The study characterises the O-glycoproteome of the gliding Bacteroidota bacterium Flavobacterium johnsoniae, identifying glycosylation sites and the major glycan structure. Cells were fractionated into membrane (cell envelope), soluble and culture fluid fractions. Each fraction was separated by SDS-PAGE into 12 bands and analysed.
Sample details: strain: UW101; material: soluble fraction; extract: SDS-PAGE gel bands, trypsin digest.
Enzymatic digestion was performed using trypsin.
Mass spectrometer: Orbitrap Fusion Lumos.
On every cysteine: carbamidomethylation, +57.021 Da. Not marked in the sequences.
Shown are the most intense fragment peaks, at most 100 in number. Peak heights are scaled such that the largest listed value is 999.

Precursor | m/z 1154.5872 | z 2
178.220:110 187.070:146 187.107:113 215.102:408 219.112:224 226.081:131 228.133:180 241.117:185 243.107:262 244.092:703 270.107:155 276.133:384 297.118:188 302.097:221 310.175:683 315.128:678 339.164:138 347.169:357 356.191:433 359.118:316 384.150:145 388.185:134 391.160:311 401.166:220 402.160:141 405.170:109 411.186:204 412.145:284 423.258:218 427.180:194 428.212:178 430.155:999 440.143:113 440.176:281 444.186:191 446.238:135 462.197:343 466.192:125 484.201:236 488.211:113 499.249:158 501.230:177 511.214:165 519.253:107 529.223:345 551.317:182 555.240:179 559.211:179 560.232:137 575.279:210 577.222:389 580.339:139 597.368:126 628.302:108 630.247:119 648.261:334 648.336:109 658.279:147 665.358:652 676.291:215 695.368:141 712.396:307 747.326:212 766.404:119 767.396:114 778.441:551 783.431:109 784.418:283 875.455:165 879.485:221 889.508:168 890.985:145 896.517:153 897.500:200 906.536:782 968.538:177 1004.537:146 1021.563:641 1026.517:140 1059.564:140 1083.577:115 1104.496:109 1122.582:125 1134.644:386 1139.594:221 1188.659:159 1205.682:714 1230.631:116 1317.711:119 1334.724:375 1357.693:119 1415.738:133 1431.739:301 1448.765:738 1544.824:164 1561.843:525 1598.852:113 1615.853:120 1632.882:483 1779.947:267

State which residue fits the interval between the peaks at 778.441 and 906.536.
Here the gap is 128.095, a match for lysine (K) with its residue mass of 128.095.

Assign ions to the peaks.
mz,ion
310.18,y2 +YK
423.26,y3 +L
551.32,y4 +Q
665.36,y5 +N
778.44,y6 +L
906.54,y7 +K
1021.56,y8 +D
1134.64,y9 +L
1205.68,y10 +A
1334.72,y11 +E
1448.77,y12 +N
1561.84,y13 +L
1632.88,y14 +A
1779.95,y15 +F
215.10,b2 +VD
401.17,b4 +AN(deam)
529.22,b6 +GA
676.29,b7 +F
747.33,b8 +A
648.34,y5-NH3
889.51,y7-NH3
1004.54,y8-NH3
1188.66,y10-NH3
1431.74,y12-NH3
1544.82,y13-NH3
1615.85,y14-NH3
440.18,b5-H2O
511.21,b6-H2O
658.28,b7-H2O
187.11,a2
501.23,a6
187.07,internal-DA
219.11,internal-AF
226.08,internal-NE-H2O
228.13,internal-LN
243.11,internal-NQ
244.09,internal-NE
276.13,internal-GAF
297.12,internal-NEA-H2O
302.10,internal-DAN(deam)
315.13,internal-NEA
347.17,internal-GAFA
356.19,internal-LNQ
359.12,internal-DAN(deam)G
391.16,internal-N(deam)GAF
428.21,internal-ALNE
446.24,internal-FALN
519.25,internal-NQLY

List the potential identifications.
- VDAN(deam)GAFALNEALDKLNQLYK: good

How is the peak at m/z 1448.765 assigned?
The ion y12 gives the peak at m/z 1448.765; it corresponds to the last 12 residues (NEALDKLNQLYK), charge 1+.

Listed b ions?
b2, b4, b6, b7 and b8.

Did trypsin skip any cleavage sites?
Missed cleavage count: 1; located after K15.